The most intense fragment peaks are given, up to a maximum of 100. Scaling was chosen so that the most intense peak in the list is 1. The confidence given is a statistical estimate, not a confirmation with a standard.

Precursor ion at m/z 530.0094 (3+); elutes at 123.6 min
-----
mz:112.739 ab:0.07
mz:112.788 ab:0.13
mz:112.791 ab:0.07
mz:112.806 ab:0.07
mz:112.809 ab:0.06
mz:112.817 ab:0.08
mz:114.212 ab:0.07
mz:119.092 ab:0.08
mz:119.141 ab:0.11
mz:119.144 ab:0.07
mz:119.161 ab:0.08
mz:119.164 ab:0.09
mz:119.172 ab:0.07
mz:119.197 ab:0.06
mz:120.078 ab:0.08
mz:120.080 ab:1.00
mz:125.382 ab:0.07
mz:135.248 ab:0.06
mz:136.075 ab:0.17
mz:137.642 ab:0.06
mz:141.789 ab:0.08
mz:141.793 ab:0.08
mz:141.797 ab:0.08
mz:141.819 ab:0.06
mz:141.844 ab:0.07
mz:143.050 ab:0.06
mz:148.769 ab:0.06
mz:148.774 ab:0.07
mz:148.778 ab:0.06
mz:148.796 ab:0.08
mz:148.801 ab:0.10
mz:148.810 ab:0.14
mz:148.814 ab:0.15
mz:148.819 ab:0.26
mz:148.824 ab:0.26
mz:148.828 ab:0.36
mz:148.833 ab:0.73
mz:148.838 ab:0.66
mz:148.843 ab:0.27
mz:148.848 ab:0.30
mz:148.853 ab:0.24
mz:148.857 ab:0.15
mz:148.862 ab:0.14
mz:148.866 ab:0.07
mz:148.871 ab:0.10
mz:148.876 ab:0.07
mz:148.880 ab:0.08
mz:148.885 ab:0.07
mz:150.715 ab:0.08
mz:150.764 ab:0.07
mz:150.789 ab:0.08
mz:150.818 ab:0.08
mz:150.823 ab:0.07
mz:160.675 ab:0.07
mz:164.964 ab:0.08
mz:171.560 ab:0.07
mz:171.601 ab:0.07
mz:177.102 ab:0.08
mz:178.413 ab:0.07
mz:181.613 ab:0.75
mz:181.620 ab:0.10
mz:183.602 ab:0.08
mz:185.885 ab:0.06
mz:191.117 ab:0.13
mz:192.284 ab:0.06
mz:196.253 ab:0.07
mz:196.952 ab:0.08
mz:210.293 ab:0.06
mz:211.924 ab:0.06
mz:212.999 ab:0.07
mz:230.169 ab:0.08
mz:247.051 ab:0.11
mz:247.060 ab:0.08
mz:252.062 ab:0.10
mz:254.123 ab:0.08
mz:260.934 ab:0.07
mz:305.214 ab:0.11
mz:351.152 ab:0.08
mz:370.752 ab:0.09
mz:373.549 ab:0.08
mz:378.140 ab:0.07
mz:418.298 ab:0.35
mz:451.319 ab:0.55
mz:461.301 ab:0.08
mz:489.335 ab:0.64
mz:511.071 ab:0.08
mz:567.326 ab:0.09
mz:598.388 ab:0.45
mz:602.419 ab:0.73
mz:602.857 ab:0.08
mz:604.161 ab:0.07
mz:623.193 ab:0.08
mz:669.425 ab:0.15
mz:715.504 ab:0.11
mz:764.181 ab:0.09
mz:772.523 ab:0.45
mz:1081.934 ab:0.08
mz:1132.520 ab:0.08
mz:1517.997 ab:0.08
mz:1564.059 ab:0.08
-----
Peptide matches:
#1 (tmtpro)-IAILGFAFK(tmtpro): very high
Modified residues: a TMTpro tag on the N-terminus and a TMTpro tag on K9
Calculated monoisotopic mass: 1587.0045 Da
Cleavages seen: 8 of 8
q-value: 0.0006
Protein's organism: Homo sapiens
Peak annotations:
y1 +K(tmtpro): 451.319
y2 +F: 598.388
y3 +A: 669.425
b1 +(tmtpro)-I: 418.298
b2 +A: 489.335
b3 +I: 602.419
b4 +L: 715.504
b5 +G: 772.523
imm F: 120.080
cleaved tag: 305.214

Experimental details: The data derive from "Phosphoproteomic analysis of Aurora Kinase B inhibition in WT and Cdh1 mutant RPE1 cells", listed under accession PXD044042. Biological source: Homo sapiens. Recorded for this sample: strain: RPE1; material: cells; tmt mix: wild type and Cdh1 mutant, barasertib and untreated. Protease: trypsin. Tandem mass spectra were obtained on Orbitrap Eclipse by means of HCD fragmentation.